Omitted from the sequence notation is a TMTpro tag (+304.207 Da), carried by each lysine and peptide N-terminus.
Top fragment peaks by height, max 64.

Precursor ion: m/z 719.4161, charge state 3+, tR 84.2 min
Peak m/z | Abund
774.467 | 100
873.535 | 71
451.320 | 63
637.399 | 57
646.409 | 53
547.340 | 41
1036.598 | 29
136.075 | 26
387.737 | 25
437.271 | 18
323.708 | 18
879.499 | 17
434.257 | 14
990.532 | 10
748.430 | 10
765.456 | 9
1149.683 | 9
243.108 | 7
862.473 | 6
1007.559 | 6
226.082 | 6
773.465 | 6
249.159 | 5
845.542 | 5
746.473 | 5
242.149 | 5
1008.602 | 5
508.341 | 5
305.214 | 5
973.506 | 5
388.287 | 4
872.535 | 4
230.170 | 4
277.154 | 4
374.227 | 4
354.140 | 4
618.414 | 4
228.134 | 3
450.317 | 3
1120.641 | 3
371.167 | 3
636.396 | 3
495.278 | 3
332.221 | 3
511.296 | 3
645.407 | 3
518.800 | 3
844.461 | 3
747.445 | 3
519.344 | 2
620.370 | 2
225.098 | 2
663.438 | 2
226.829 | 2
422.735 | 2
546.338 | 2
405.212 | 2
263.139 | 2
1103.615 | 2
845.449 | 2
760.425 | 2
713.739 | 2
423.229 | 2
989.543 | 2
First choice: ELVQVYLQNQWK
Confidence: 99%
Mods: only the fixed ones; Elemental formula: C88[13C]14H160N20[15N]4O26; Calculated monoisotopic mass: 2155.2287 Da; Precursor mass error: -1.0 ppm; Intensity explained: 80%; Bond coverage: 11 of 11; Source protein: ABC transporter, substrate binding protein (appA, Q6ML31); Protein's organism: Bdellovibrio bacteriovorus; Measured neutral mass: 2155.226 Da; Residues whose order the peaks leave open: none
Fragment ions:
ion	m/z
y1	451.320
y2	637.399
y3	765.456
y4	879.499
y5	1007.559
y6	1120.641
b1	434.257
b2	547.340
b3	646.409
b4	774.467
b5	873.535
b6	1036.598
b7	1149.683
y2-NH3	620.370
y3-H2O	747.445
y3-NH3	748.430
y4-NH3	862.473
y5-NH3	990.532
y6-NH3	1103.615
a2	519.344
a3	618.414
a4	746.473
a5	845.542
a6	1008.602
precursor-NH3^3	713.739
internal-VQ	228.134
internal-LQ	242.149
internal-QN	243.108
internal-YL-CO	249.159
internal-VY	263.139
internal-YL	277.154
internal-QNQ	371.167
internal-YLQ	405.212
immonium Y	136.075
cleaved tag	305.214

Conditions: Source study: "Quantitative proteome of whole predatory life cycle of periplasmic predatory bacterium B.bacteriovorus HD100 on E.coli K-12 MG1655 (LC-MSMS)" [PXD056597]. Sample: Bdellovibrio bacteriovorus HD100. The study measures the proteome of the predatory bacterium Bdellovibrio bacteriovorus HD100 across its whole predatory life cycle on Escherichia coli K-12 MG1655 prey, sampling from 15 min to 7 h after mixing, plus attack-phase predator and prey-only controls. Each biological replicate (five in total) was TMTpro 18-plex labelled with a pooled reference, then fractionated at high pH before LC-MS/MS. Conditions of this sample: strain: HD100 and K-12 MG1655; material: cell pellet; genotype: wild type; medium: Ca/HEPES buffer. The proteins underwent trypsin digestion. MS instrument: Orbitrap Fusion Lumos.